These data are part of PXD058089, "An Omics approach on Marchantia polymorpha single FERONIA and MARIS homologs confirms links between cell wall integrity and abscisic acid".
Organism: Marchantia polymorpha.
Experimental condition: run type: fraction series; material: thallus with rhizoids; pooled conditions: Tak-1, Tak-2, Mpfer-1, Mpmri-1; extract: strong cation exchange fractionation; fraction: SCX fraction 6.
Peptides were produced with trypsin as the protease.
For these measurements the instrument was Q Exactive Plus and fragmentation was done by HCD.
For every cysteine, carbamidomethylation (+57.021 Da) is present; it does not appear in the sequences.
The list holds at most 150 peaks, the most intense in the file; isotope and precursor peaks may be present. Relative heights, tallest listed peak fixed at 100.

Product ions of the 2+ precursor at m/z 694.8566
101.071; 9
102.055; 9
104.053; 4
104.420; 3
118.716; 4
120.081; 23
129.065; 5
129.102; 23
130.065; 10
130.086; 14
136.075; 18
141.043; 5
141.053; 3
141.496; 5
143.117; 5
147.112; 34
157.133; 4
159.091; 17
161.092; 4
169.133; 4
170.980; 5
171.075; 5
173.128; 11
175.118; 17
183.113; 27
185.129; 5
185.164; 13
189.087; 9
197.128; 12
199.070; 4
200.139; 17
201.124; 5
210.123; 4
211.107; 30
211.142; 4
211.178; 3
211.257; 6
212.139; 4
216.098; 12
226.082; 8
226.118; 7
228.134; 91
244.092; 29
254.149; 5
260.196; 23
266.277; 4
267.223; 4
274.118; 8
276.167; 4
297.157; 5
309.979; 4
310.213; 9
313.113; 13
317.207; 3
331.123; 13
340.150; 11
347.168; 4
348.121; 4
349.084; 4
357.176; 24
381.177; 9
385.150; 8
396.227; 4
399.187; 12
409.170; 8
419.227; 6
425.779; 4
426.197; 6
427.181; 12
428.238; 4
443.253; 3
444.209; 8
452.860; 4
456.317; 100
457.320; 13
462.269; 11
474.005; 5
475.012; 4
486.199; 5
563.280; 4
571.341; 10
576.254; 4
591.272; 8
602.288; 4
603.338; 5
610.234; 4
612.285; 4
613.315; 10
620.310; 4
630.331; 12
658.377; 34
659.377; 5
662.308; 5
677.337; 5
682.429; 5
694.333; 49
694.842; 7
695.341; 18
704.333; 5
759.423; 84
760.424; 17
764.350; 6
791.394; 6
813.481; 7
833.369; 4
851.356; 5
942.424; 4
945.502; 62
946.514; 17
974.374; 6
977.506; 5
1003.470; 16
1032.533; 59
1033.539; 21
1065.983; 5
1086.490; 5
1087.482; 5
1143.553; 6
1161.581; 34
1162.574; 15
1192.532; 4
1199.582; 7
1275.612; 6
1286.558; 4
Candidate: LNESWTSDPVIK [99%]
Mods: none
Error: +0.2 ppm
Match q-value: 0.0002
Organism: Marchantia polymorpha
Neutral mass: 1387.699 Da
Order taken from the database: P9-V10
Labelled peaks: 102.055 (imm E), 129.102 (y_1-H2O), 130.086 (y_1-NH3), 147.112 (y_1), 159.091 (imm W), 161.092 (int TS-CO), 169.133 (int PV-CO), 171.075 (int TS-H2O), 189.087 (int TS), 197.128 (int PV), 200.139 (a_2), 210.123 (b_2-H2O), 211.107 (b_2-NH3), 216.098 (int NE-CO), 226.082 (int NE-H2O), 228.134 (b_2), 244.092 (int NE), 260.196 (y_2), 274.118 (int SW), 310.213 (int PVI), 313.113 (int NES-H2O), 331.123 (int NES), 340.150 (b_3-NH3), 357.176 (b_3), 399.187 (int SDPV), 426.197 (b_4-H2O), 427.181 (b_4-NH3), 444.209 (b_4), 456.317 (y_4), 457.320 (y_4 M+1), 571.341 (y_5), 658.377 (y_6), 659.377 (y_6 M+1), 759.423 (y_7), 760.424 (y_7 M+1), 945.502 (y_8), 946.514 (y_8 M+1), 1032.533 (y_9), 1033.539 (y_9 M+1), 1161.581 (y_10), 1275.612 (y_11)